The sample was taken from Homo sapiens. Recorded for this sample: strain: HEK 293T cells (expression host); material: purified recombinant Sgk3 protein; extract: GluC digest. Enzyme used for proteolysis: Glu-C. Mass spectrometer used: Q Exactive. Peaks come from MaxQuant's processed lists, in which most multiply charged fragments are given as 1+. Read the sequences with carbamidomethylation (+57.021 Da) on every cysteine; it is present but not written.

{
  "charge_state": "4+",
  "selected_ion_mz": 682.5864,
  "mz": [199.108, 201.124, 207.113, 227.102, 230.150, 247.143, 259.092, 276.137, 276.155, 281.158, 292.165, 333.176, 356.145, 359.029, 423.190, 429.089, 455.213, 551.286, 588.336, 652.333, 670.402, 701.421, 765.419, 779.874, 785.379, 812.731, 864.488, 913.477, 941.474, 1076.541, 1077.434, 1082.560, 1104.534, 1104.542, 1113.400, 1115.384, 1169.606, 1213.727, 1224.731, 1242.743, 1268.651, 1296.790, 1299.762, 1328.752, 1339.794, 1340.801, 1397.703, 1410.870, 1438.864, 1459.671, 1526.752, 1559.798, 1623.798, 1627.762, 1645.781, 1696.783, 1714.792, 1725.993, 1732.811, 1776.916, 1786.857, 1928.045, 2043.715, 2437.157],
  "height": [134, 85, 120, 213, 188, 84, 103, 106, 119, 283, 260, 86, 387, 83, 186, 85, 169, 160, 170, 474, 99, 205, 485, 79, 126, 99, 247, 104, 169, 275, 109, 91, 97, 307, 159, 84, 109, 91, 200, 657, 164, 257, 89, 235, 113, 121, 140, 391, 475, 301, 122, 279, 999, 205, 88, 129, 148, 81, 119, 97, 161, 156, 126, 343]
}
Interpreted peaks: [(276.155, "y2+"), (292.165, "b2+"), (356.145, "int(PEE)"), (423.190, "y3+"), (455.213, "int(PEEV)"), (551.286, "y4+"), (588.336, "y5-CH4SO+"), (652.333, "y5+"), (701.421, "y6-CH4SO+"), (765.419, "y6+"), (779.874, "b13++"), (812.731, "y21+++"), (864.488, "y7+"), (913.477, "a8+"), (941.474, "b8+"), (1076.541, "a9+"), (1082.560, "y9+"), (1104.534, "b9+"), (1169.606, "y10+"), (1268.651, "y11+"), (1397.703, "y12+"), (1459.671, "b12+"), (1526.752, "y13+"), (1559.798, "y14-CH4SO+"), (1623.798, "y14+"), (1627.762, "b14-H2O+"), (1645.781, "b14+"), (1714.792, "b15-H2O+"), (1732.811, "b15+"), (1786.857, "y15+")]
Matches:
  YKGETKSFYPEEVSSMVLTKM(ox)KE (confident)
Calculated mass: 2726.3183 Da; Error: -0.7 ppm; Intensity explained: 52%; Taxon: Homo sapiens; Order not fixed by the main ion series: Y1-K2, G3-F8, K22-E23